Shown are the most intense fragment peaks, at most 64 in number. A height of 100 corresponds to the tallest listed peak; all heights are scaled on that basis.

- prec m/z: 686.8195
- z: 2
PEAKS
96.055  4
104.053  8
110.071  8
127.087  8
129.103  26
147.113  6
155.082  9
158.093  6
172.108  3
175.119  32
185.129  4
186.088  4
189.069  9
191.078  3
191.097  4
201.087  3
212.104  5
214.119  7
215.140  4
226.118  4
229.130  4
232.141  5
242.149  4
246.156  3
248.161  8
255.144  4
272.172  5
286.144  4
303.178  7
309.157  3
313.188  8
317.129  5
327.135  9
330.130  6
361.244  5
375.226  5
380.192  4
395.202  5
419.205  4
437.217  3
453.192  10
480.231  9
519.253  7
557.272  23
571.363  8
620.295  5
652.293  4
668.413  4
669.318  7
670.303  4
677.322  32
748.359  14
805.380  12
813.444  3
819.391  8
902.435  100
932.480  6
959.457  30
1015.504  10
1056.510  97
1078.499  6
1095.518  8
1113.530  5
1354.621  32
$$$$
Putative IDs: {"MGAGPGPGAGTSEAGR": "confident"}
Molecular formula: C54H89N19O21S
Matched intensity: 67%
Measured neutral mass: 1371.624 Da
Residues the ladder does not order: M1-G2, S12-E13
Peak labels: 104.053 is imm(M); 127.087 is int GP-CO; 155.082 is int GP; 158.093 is y1-NH3; 175.119 is y1; 186.088 is int GAG; 189.069 is b2; 201.087 is int EA; 212.104 is int GPG; 226.118 is int AGP; 232.141 is y2; 303.178 is y3; 309.157 is int GPGP; 317.129 is b4; 380.192 is int PGPGA; 437.217 is int PGPGAG; 453.192 is b6-H2O; 480.231 is y11²⁺; 519.253 is y5; 557.272 is y13²⁺; 620.295 is y6; 677.322 is y7; 748.359 is y8; 805.380 is y9; 902.435 is y10; 959.457 is y11; 1056.510 is y12; 1095.518 is y13-H2O; 1113.530 is y13

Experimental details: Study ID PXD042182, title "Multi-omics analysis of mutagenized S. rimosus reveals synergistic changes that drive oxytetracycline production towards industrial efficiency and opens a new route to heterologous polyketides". Taxonomy: Streptomyces rimosus subsp. rimosus. Recorded for this sample: material: cells. Cleavage enzyme: trypsin. The data come from Q Exactive HF. Multiply charged fragments may be listed at their singly charged m/z, since the data were charge-deconvoluted.